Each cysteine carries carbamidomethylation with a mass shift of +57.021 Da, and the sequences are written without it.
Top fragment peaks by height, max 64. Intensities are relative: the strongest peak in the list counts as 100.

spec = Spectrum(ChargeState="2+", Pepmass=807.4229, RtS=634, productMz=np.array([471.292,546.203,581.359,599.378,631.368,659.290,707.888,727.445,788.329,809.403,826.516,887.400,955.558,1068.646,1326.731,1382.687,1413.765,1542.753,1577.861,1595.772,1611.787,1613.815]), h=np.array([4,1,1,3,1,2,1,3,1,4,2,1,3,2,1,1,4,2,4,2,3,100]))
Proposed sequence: AESEELEVQKPQVK - 99%
Elemental formula: C69H116N18O26
Calculated monoisotopic mass: 1612.8308 Da
Mass error: +0.3 ppm
Explained intensity: 19%
Protein: SRC kinase signaling inhibitor 1 (Srcin1, Q9QWI6)
Precursor neutral mass: 1612.831 Da
Fragment matches: 471.292 [y4+], 599.378 [y5+], 727.445 [y6+], 826.516 [y7+], 955.558 [y8+], 1068.646 [y9+], 1326.731 [y11+], 1413.765 [y12+], 546.203 [b5+], 659.290 [b6+], 788.329 [b7+], 887.400 [b8+]

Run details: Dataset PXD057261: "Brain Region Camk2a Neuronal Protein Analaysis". Sample from Mus musculus. Camk2a+ excitatory neurons in mice were labelled in vivo with a cell-type-specific BONCAT tool (mutant PheRS expressed under Camk2a-Cre), brain regions were dissected, and labelled nascent proteins were enriched and analysed by LC-MS. These runs compare cortex from a BONCAT transgenic mouse with a wild-type background control to identify labelled neuronal proteins. Proteins were cut into peptides with trypsin. Acquisition instrument: timsTOF Pro.